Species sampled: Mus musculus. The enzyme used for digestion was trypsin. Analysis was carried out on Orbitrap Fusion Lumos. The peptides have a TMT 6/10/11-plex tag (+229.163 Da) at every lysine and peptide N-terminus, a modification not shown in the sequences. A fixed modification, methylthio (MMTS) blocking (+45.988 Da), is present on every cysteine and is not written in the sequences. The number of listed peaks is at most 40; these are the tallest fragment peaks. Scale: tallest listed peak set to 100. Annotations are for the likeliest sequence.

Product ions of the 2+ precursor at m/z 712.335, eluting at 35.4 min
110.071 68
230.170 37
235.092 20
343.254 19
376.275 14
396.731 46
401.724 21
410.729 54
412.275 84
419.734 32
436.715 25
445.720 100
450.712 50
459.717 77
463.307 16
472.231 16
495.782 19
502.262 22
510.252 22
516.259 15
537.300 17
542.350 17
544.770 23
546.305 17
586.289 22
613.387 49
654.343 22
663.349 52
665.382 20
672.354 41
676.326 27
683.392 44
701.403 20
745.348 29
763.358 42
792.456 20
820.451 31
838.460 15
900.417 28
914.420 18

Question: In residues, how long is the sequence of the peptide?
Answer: 11 residues in total.

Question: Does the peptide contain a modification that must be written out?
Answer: Yes, list phosphorylation on S2.

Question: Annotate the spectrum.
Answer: y2+ +SE = 235.092, y9+ = 914.420, b1+ +L = 343.254, b2+ +S(ph) = 510.252, b6++ = 459.717, b7++ +I = 516.259, b8++ +G = 544.770, b2-H3PO4+ = 412.275, b4-H2O+ = 676.326, b5-H3PO4+ = 683.392, b5-H2O+ = 763.358, b6-H3PO4+ = 820.451, b6-H2O+ = 900.417, b6-H3PO4++ = 410.729, b6-H2O++ = 450.712, b8-H3PO4++ = 495.782, b9-H3PO4++ = 546.305, b9-H2O++ = 586.289, prec-H3PO4++ = 663.349, Imm-H = 110.071, whole tag = 230.170

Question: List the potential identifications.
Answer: LS(ph)PSSHIGTSE (near certain, 99%)

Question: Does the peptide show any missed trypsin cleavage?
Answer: No, none.

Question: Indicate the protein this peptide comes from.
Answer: Proline rich 33 (Prr33, A0A571BD03), residues 167 to 177.

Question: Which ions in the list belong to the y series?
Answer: y2 and y9.